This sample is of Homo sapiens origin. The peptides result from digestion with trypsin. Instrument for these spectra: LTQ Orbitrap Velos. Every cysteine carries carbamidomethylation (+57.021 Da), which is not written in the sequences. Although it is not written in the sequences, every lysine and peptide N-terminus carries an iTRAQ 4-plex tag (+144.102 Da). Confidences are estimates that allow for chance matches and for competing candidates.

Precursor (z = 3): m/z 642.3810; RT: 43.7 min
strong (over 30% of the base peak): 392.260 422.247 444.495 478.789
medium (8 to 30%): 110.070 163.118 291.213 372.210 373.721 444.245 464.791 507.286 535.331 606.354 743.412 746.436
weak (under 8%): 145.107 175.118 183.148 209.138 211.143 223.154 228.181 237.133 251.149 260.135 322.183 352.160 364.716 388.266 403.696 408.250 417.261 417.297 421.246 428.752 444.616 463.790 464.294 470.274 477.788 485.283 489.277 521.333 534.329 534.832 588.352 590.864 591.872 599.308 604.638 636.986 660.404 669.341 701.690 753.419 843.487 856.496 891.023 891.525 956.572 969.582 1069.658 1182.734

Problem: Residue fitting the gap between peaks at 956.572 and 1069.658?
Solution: The two peaks differ by 113.086; this matches leucine or isoleucine (L/I), residue mass 113.084.

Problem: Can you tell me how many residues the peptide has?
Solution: Residue count: 13.

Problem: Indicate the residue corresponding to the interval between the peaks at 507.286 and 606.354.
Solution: Peak-to-peak difference 99.068; matches valine (V), residue mass 99.068.

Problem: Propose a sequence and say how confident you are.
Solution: KQSNPLLIHVDTK
Conf.: very likely, 90%

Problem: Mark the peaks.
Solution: y1+ +K 291.213, y2+ +T 392.260, y3+ +D 507.286, y4+ +V 606.354, y5+ +H 743.412, y5++ 372.210, y6+ +I 856.496, y6++ 428.752, y7+ +L 969.582, b4+ 746.436, b4++ 373.721, b5+ +P 843.487, b5++ 422.247, b6+ +L 956.572, b6++ 478.789, b7+ +L 1069.658, b7++ 535.331, b8+ +I 1182.734, b8++ 591.872, b9++ +H 660.404, y3-H2O+ 489.277, y4-H2O+ 588.352, b4-H2O++ 364.716, b6-NH3++ 470.274, internal-PL-CO 183.148, internal-HV-CO 209.138, internal-PL 211.143, internal-IH-CO 223.154, internal-HV 237.133, internal-IH 251.149, internal-HVD 352.160, Imm-H 110.070, intact tag 145.107

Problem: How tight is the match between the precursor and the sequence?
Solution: The computed m/z is 642.3896; the error is therefore -13.5 ppm.

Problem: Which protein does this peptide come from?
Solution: Prolyl endopeptidase (PREP, P48147), residues 665 to 677.